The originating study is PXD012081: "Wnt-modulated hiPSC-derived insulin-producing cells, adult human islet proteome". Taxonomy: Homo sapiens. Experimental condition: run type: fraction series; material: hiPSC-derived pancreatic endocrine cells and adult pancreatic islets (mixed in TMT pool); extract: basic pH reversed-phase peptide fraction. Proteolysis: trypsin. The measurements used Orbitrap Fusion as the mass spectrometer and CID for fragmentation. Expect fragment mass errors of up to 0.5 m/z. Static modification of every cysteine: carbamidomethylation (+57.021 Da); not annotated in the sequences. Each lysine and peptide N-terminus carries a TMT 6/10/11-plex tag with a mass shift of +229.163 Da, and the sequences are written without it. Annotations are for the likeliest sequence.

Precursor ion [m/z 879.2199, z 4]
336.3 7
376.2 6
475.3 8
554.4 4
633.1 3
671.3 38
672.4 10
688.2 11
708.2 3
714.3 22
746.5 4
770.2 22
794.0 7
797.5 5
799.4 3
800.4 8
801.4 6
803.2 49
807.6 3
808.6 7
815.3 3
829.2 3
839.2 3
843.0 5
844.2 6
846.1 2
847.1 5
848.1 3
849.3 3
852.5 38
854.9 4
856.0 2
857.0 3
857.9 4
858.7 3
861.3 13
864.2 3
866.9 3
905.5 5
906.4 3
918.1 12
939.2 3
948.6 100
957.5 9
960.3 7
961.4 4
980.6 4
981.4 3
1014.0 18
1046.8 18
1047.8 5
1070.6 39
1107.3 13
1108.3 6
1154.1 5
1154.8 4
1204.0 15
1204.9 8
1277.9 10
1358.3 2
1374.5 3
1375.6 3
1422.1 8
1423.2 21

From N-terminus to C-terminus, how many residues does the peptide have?
A total of 28 residues.

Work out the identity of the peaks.
- 376.2: y1
- 475.3: y2
- 671.3: y4
- 336.3: y4 2+
- 800.4: y5
- 1107.3: y7
- 554.4: y7 2+
- 688.2: y10 2+
- 957.5: b16 2+
- 1070.6: b18 2+
- 714.3: b18 3+
- 1154.8: b20 2+
- 770.2: b20 3+
- 1204.0: b21 2+
- 803.2: b21 3+
- 1422.1: b24 2+
- 1014.0: b26 3+
- 1046.8: b27 3+
- 948.6: b24 3+ or b16-H2O 2+
- 1277.9: b22 2+ or y9
- 672.4: y4 isotope
- 1108.3: y7 isotope

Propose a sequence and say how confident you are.
KSRPNASGGAACSGPGPEPAVFCEPVVK 99%

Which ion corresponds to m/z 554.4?
The ion at m/z 554.4 is y7 2+, corresponding to the last 7 residues (FCEPVVK), charge 2+.

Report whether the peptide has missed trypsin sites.
1 skipped, after K1.